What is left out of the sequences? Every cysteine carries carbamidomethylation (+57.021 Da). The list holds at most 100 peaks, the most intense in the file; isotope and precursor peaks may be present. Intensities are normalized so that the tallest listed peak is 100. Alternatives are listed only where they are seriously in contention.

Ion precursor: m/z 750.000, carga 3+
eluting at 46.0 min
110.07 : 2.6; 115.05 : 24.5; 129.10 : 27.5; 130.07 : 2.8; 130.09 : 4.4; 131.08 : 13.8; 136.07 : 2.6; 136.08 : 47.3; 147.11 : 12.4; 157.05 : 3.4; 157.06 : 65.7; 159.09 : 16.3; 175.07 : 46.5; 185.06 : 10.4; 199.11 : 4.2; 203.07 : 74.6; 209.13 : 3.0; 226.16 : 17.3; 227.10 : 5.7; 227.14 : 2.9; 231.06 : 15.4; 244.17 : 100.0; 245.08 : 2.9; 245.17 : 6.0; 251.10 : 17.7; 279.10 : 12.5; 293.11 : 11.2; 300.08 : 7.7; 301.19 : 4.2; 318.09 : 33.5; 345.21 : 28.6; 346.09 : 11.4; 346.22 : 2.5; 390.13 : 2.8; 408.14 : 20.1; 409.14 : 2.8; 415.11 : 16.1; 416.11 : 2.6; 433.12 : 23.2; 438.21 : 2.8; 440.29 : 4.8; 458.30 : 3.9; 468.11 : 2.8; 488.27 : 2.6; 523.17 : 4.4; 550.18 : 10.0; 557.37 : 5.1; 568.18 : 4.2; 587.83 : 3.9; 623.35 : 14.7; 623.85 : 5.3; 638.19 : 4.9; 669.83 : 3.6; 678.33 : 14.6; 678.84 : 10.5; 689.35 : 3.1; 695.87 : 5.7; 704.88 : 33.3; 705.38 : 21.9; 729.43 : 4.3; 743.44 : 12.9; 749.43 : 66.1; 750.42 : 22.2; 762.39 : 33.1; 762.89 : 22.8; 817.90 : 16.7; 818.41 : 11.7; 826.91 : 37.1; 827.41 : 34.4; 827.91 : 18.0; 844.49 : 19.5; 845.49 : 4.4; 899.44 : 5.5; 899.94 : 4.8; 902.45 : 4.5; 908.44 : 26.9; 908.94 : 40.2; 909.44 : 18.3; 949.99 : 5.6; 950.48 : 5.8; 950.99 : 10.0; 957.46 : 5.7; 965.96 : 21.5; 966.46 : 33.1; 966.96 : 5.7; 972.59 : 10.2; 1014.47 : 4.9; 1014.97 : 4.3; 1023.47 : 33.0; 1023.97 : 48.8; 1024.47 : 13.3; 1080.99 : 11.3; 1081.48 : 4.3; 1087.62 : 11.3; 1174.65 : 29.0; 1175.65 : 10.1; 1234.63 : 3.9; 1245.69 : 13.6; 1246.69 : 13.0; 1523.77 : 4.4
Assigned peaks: 244.17 is y2; 203.07 is b2; 1023.97 is y17²⁺ M+1; 136.08 is Imm-Y; 175.07 is a2; 908.94 is y15²⁺ M+1; 826.91 is y14²⁺; 827.41 is y14²⁺ M+1; 318.09 is b3; 704.88 is y12²⁺; 762.39 is y13²⁺; 966.46 is y16²⁺ M+1; 1023.47 is y17²⁺; 1174.65 is y10; 345.21 is y3; 129.10 is y1-H2O; 908.44 is y15²⁺; 433.12 is b4; 762.89 is y13²⁺ M+1; 705.38 is y12²⁺ M+1; 965.96 is y16²⁺; 408.14 is internal DYE; 844.49 is y7; 909.44 is y15²⁺ M+2; 827.91 is y14²⁺ M+2; 251.10 is internal DY-CO; 226.16 is y2-H2O; 817.90 is y14-H2O²⁺; 159.09 is Imm-W; 415.11 is b4-H2O; 231.06 is internal DD; 623.35 is y11²⁺; 1245.69 is y11; 1024.47 is y17²⁺ M+2; 1246.69 is y11 M+1; 743.44 is y6; 279.10 is internal DY; 147.11 is y1; 818.41 is y14-H2O²⁺ M+1; 346.09 is internal DDD; 1087.62 is y9; 1080.99 is y18²⁺; 293.11 is internal YE; 185.06 is b2-H2O; 972.59 is y8; 1175.65 is y10 M+1; 300.08 is b3-H2O; 245.17 is y2 M+1; 966.96 is y16²⁺ M+2; 695.87 is y12-H2O²⁺; 899.44 is y15-H2O²⁺; 623.85 is y11²⁺ M+1; 557.37 is y5; 1014.47 is y17-H2O²⁺; 899.94 is y15-H2O²⁺ M+1; 440.29 is y4-H2O; 130.09 is y1-NH3; 845.49 is y7 M+1; 1523.77 is y13; 523.17 is internal DDYE; 1014.97 is y17-H2O²⁺ M+1; 199.11 is internal TP; 587.83 is y10²⁺; 458.30 is y4; 227.14 is y2-NH3; 245.08 is internal ED; 390.13 is internal DYE-H2O; 409.14 is internal DYE M+1; 416.11 is b4-H2O M+1; 346.22 is y3 M+1
Suggested sequence: SDDDYEDYASN(+0.98)KTWVLTPK - confident
Modifications: deamidation on N11 | Elemental formula: C99H142N22O38 | Calculated monoisotopic mass: 2246.9855 Da | Share of listed intensity explained: 80% | Measured neutral mass: 2246.978 Da | Residues the ladder does not order: none

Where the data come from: The sample was prepared from Homo sapiens. Protease used: trypsin. The peptide ions were fragmented by HCD.